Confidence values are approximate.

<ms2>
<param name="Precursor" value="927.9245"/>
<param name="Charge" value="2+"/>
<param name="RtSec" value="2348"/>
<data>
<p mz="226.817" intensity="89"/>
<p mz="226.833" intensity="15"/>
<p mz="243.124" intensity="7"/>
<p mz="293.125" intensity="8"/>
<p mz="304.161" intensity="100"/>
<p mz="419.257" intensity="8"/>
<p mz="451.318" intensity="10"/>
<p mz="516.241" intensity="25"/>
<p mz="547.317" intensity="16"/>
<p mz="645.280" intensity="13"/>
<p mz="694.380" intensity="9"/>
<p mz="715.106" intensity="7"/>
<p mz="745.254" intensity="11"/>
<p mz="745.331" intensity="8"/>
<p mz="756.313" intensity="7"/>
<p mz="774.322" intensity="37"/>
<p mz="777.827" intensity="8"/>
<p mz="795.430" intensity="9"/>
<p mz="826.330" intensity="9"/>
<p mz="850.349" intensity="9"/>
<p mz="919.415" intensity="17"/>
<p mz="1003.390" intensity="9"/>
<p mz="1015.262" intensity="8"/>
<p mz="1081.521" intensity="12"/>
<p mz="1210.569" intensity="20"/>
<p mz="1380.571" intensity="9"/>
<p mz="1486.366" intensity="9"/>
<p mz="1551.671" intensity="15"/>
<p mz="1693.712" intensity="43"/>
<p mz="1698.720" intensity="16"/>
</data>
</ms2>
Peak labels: 304.161 = y2 | 516.241 = y4 | 645.280 = y5 | 774.322 = y6 | 1003.390 = y8 | 419.257 = b1 | 547.317 = b2 | 694.380 = b3 | 795.430 = b4 | 1081.521 = b7 | 1210.569 = b8 | 1551.671 = b11 | 756.313 = y6-H2O | 919.415 = precursor-NH3(2+)
Peptide call: [+304.2071]-NQFTGNDEEPDER
ID confidence: 0.99
Modifications: a TMTpro tag on the N-terminus; Theoretical neutral mass: 1853.8352 Da; Mass error: -0.4 ppm; Species: Bdellovibrio bacteriovorus; Observed mass: 1853.834 Da

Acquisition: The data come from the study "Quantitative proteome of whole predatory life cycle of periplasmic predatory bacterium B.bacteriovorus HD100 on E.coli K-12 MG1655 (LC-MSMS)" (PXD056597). Taxonomy: Bdellovibrio bacteriovorus HD100. Sample conditions: strain: HD100 and K-12 MG1655; material: cell pellet; genotype: wild type; medium: Ca/HEPES buffer. Digested with trypsin. Which instrument? Orbitrap Fusion Lumos.